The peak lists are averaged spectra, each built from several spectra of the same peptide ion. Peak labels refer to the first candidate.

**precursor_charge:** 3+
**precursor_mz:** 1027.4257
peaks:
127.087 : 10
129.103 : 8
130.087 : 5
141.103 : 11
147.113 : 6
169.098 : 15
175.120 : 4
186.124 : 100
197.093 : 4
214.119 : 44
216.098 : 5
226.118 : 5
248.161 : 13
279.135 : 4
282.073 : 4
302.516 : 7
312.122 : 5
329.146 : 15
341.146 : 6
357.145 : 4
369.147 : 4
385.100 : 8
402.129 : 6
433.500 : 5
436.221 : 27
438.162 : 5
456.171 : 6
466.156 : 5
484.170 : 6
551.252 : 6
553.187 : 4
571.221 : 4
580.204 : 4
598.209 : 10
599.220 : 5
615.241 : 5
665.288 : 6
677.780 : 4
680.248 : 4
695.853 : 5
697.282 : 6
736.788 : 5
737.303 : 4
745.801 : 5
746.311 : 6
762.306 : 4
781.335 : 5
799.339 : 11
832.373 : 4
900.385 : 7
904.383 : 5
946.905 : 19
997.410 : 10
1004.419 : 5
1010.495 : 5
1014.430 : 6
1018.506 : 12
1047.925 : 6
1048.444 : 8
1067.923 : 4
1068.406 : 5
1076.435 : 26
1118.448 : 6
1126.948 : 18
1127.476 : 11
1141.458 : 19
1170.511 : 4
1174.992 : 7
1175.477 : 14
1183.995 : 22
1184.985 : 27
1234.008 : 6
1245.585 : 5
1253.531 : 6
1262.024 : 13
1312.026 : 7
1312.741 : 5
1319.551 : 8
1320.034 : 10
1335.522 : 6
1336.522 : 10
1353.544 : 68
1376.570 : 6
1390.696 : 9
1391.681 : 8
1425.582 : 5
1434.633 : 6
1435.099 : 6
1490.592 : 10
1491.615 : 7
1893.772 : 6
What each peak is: 147.11 y1, 248.16 y2, 436.22 y4, 551.25 y5, 665.29 y6, 997.41 y9, 1141.46 y11, 571.22 y11^2+, 1353.54 y13, 1490.59 y14, 745.80 y14^2+, 946.91 y18^2+, 1004.42 y19^2+, 1047.93 y20^2+, 1076.44 y21^2+, 1126.95 y22^2+, 1184.00 y23^2+, 1262.02 y25^2+, 1319.55 y26^2+, 1376.57 y27^2+, 214.12 b2, 329.15 b3, 615.24 b6, 129.10 y1-18, 130.09 y1-17, 762.31 y7-17, 1335.52 y13-18, 1336.52 y13-17, 736.79 y14-18^2+, 737.30 y14-17^2+, 1067.92 y21-17^2+, 1118.45 y22-17^2+, 1174.99 y23-18^2+, 1175.48 y23-17^2+, 1253.53 y25-17^2+, 1425.58 y28-17^2+, 197.09 b2-17, 312.12 b3-17, 598.21 b6-17, 697.28 b7-17, 904.38 b18-17^2+, 186.12 a2, 216.10 int(NT), 357.15 int(PDGS), 402.13 int(DNN(deam)G), 599.22 b6-17 isotope, 746.31 y14^2+ isotope, 1048.44 y20^2+ isotope, 1320.03 y26^2+ isotope, 1491.62 y14 isotope
Top candidate: NVDNN(deam)GVNTGSDGTMLHPDGSSMNNDGMTK, probability 0.90 / NVDN(deam)NGVNTGSDGTMLHPDGSSMNNDGMTK, probability 0.05
PTMs: deamidation on N5 | Elemental formula: C119H190N38O52S3 | Calculated mass: 3079.2553 Da | Bond coverage: 20 of 29

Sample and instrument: The origin of the sample is Escherichia coli. Fragmentation | HCD.